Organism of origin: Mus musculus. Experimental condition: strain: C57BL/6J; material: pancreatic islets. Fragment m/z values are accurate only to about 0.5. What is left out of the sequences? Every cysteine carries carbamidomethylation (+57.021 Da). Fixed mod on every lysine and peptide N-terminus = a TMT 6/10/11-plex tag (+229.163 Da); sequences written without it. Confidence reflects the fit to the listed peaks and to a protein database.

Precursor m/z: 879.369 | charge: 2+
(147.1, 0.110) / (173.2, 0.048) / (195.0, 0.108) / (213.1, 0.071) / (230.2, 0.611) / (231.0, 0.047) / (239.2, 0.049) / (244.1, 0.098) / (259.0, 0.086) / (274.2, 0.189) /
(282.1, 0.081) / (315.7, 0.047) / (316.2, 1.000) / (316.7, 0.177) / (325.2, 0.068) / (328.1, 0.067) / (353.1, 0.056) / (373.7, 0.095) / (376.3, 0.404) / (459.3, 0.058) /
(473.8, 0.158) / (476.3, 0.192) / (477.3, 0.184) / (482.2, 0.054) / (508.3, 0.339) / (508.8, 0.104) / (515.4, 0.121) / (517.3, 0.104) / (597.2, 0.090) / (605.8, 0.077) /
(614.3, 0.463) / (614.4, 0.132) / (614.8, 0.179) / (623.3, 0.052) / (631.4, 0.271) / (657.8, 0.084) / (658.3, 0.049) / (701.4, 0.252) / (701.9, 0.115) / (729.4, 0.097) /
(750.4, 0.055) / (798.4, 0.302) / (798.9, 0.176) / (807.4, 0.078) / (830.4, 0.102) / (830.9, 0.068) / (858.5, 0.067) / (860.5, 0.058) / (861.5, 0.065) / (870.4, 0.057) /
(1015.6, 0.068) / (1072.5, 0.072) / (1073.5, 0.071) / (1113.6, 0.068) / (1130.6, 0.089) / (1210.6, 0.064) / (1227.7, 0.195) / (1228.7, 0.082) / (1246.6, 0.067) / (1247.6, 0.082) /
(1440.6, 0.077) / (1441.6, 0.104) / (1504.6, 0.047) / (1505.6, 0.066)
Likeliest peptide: SCHSCT[+79.9663]Y[+79.9663]PK (prob. 95%)
Modifications: phosphorylation on T6 and phosphorylation on Y7 | Matched intensity: 17% | Precursor neutral mass: 1756.723 Da
Fragment annotation: 376.3: y1, 459.3: b2-18, 614.3: b3, 701.4: b4, 830.4: prec-98^2, 861.5: b5, 870.4: prec-18^2, 1441.6: y8